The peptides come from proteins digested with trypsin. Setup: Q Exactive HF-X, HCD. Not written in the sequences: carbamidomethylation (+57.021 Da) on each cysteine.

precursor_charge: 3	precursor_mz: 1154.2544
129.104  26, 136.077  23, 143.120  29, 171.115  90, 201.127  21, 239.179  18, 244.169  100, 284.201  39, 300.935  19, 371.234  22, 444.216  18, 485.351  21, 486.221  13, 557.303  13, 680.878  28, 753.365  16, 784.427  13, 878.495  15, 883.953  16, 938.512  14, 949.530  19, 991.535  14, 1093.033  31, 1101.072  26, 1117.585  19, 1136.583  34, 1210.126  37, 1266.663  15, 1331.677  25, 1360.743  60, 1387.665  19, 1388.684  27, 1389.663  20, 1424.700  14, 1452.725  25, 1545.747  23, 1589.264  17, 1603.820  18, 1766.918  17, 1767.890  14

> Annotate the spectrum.
244.169,y2 +PK
485.351,y4 +KI
878.495,y7 +MFD
949.530,y8 +A
1360.743,y12
680.878,y12^2
1603.820,y14 +NE
1766.918,y15 +Y
883.953,y15^2
1101.072,y19^2
1136.583,y20^2 +A
1210.126,y21^2 +F
1266.663,y22^2 +L
1388.684,y24^2 +DE
1452.725,y26^2 +GA
1545.747,y28^2 +GE
1589.264,y29^2 +S
171.115,b2 +VA
284.201,b3 +L
371.234,b4 +S
557.303,b6 +GE
129.104,y1-H2O
143.120,a2
201.127,int. LS
136.077,Imm-Y

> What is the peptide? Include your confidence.
VALSGEGADELFAGYTIYNEPNSLAMFDKIPK - 0.99

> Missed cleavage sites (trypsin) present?
Yes, 1: after K29.